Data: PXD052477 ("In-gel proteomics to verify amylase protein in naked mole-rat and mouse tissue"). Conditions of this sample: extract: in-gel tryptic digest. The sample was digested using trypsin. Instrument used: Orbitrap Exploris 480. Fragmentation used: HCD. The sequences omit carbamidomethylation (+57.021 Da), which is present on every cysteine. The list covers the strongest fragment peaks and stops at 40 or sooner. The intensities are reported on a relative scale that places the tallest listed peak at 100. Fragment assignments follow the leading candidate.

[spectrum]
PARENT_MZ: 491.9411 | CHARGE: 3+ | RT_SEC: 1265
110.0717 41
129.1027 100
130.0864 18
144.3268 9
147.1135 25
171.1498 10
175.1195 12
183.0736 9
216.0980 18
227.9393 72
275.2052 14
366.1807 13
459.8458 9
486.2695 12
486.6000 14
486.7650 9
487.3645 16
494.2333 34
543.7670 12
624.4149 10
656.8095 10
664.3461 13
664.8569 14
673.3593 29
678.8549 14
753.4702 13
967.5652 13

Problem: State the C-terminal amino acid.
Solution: The residue is lysine (K).

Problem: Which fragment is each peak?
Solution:
147.1135,y1
275.2052,y2
487.3645,y4
624.4149,y5
753.4702,y6
967.5652,y8
673.3593,y11^2
494.2333,b8^2
543.7670,b9^2
664.3461,b11^2
129.1027,y1-H2O
130.0864,y1-NH3
664.8569,y11-NH3^2
486.2695,prec-NH3^3
216.0980,internal TN
366.1807,internal VEH
110.0717,imm(H)
486.6000,prec-NH3^3 isotope

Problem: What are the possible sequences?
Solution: KTNYDVEHVIKK
Match confidence: confident, 99%

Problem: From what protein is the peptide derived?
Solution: Annexin (GW7_14853, G5BCB4, Heterocephalus glaber), residues 697 to 708 (shared; other genes: 1).

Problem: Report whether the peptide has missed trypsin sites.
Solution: The count is 2, after K1 and K11.

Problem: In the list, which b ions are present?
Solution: b8, b9 and b11.

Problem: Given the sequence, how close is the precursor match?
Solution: +1.9 ppm, based on a calculated m/z of 491.9402.